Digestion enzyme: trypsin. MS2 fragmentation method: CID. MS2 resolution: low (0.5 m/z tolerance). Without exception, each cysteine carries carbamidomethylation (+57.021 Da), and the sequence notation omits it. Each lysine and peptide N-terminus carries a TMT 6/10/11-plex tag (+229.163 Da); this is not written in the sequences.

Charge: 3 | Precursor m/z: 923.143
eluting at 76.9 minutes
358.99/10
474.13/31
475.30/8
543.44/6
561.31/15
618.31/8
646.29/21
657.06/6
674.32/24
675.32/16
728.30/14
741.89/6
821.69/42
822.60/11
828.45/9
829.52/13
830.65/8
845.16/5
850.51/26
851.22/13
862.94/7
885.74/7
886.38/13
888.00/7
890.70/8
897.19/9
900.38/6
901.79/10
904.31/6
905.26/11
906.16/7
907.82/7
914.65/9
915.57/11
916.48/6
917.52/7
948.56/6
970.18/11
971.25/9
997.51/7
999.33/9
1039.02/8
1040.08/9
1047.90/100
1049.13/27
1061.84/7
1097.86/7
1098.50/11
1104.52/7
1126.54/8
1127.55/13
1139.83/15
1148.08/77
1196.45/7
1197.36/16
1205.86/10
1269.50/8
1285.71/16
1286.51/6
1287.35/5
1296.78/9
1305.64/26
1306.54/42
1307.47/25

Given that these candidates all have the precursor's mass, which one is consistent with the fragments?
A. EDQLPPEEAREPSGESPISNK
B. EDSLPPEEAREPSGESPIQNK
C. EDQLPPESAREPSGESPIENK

B = EDSLPPEEAREPSGESPIQNK. Matched b and y ion counts: 6 for A, 21 for B and 11 for C.

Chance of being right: 99%
Identified fragments: 474.13: b2; 475.30: b2 isotope; 561.31: b3; 618.31: y3; 674.32: b4; 741.89: b11^2+; 821.69: y13^2+; 828.45: y5; 850.51: b6-H2O; 886.38: y14^2+; 915.57: y6; 916.48: y6 isotope; 997.51: b7; 999.33: y16^2+; 1047.90: y17^2+; 1098.50: a8; 1104.52: y18^2+; 1126.54: b8; 1139.83: b19^2+; 1148.08: y19^2+; 1285.71: y10